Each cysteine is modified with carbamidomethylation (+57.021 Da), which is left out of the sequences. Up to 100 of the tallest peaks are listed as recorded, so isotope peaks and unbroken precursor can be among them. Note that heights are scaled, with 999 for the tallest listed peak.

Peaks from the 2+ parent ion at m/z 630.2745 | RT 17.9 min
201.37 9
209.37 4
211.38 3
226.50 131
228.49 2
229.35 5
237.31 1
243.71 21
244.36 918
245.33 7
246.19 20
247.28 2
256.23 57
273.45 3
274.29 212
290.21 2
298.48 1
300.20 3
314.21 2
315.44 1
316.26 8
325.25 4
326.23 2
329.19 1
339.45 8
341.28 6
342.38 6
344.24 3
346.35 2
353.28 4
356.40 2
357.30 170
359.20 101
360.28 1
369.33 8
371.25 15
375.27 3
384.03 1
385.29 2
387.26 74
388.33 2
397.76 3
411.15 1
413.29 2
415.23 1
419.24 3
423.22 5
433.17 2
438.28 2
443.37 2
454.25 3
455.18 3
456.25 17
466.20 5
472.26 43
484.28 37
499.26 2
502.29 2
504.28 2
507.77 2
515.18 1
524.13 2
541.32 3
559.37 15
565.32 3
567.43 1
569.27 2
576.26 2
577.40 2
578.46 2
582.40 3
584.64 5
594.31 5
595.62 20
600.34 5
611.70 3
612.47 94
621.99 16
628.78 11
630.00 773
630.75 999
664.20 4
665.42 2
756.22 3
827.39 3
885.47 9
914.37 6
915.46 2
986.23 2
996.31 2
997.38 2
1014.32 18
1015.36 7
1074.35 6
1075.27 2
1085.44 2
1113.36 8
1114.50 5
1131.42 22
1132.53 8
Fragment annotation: 246.19 (y2 +VK); 1131.42 (y9); 357.30 (y3-H2O); 1132.53 (y9 iso1)
Match: KGCSYCEEVK
Posterior probability: 0.90
Chemical formula: C51H82N14O19S2; Error: +1.8 ppm; Bond coverage: 2 of 9; Taxon: Bacillus subtilis

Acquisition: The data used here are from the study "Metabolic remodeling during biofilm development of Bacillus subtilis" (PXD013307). Sample: Bacillus subtilis subsp. subtilis NCIB 3610 = ATCC 6051 = DSM 10. Conditions of this sample: strain: NCIB 3610; material: pellicle biofilm cells; time: 28 h. Proteins were subjected to digestion with trypsin. Fragmented by HCD. Fragment m/z values are accurate only to about 0.5.